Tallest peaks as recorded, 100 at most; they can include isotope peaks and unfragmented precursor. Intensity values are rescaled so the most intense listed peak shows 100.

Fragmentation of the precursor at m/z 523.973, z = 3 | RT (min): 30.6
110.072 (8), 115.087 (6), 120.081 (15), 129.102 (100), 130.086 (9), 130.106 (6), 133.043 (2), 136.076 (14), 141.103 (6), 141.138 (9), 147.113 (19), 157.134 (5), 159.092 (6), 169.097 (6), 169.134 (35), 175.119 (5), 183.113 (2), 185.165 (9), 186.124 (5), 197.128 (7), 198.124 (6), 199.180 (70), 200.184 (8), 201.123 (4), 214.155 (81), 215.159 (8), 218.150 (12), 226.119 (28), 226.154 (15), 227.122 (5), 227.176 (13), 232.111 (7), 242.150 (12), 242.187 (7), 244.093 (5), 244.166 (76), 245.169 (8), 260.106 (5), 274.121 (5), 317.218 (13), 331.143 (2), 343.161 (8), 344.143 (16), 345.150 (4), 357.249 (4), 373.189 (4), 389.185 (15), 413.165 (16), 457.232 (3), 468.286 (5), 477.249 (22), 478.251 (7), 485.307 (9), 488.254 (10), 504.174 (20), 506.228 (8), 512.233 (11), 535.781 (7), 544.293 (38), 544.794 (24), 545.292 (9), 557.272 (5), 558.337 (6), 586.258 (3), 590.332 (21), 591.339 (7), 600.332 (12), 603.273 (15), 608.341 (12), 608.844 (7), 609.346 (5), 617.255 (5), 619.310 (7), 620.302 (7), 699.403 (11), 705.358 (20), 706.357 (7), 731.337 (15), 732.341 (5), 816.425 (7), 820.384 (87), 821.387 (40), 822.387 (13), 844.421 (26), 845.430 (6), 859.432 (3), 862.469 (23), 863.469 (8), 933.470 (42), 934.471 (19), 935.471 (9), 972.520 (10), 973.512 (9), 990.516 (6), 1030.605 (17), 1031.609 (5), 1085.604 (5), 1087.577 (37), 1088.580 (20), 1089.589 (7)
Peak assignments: 147.113 = y1 | 244.166 = y2 | 357.249 = y3 | 485.307 = y4 | 600.332 = y5 | 699.403 = y6 | 862.469 = y7 | 990.516 = y8 | 1087.577 = y9 | 544.293 = y9++ | 608.341 = y10++ | 242.150 = b2 | 1085.604 = b9 | 129.102 = y1-H2O | 130.086 = y1-NH3 | 226.154 = y2-H2O | 468.286 = y4-NH3 | 972.520 = y8-H2O | 535.781 = y9-NH3++ | 214.155 = a2 | 343.161 = int VDQ | 506.228 = int QYVD | 603.273 = int PQYVD | 731.337 = int PQYVDQ | 136.076 = Imm-Y | 130.106 = y1-H2O M+1 | 215.159 = a2 M+1 | 245.169 = y2 M+1 | 544.794 = y9++ M+1 | 545.292 = y9++ M+2 | 608.844 = y10++ M+1 | 609.346 = y10++ M+2 | 732.341 = int PQYVDQ M+1 | 863.469 = y7 M+1 | 1088.580 = y9 M+1 | 1089.589 = y9 M+2
Sequence: [Carbamidomethyl]-AIIKPQYVDQIPK
Certainty: fair
Competing matches: -

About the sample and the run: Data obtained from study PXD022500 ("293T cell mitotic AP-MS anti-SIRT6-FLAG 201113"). Organism of origin: Homo sapiens. The sample: strain: HEK293T; material: cells; treatment: paclitaxel (mitotic arrest); time: mitosis; medium: DMEM with 10% fetal bovine serum; extract: anti-FLAG immunoprecipitation, in-gel digest. Proteolysis was carried out with trypsin. Instrument: Q Exactive HF (fragmentation by HCD).